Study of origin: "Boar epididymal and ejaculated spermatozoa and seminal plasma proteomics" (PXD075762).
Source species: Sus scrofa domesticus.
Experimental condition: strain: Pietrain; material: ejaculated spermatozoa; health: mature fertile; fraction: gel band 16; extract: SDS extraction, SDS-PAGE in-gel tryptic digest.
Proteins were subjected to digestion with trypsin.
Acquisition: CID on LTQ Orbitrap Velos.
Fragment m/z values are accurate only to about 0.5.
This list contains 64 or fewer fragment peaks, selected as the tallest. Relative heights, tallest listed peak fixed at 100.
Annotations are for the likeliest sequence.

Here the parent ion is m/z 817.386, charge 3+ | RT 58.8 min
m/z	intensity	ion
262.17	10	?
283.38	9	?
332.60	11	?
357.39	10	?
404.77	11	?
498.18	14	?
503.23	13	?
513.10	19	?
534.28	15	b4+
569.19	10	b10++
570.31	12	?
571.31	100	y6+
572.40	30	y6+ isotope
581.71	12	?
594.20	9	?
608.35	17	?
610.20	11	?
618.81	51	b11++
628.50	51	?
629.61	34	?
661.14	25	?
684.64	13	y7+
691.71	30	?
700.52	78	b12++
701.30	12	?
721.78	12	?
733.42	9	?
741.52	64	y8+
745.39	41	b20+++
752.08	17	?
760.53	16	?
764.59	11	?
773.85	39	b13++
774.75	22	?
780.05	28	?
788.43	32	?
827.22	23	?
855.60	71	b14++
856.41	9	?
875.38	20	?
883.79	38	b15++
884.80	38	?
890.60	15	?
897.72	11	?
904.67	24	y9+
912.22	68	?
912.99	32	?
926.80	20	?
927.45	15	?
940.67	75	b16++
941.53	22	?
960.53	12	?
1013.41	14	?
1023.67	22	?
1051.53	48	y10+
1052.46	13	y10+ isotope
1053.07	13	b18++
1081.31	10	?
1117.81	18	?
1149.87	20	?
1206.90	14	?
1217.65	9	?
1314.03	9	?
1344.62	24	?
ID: DSHH[Carbamidomethyl]PASSFNVYFYGIPQGAKA
Est. probability: 30%
Could also be: DSH[Carbamidomethyl]HPASSFNVYFYGIPQGAKA (confidence 30%); D[Carbamidomethyl]SHHPASSFNVYFYGIPQGAKA (confidence 10%)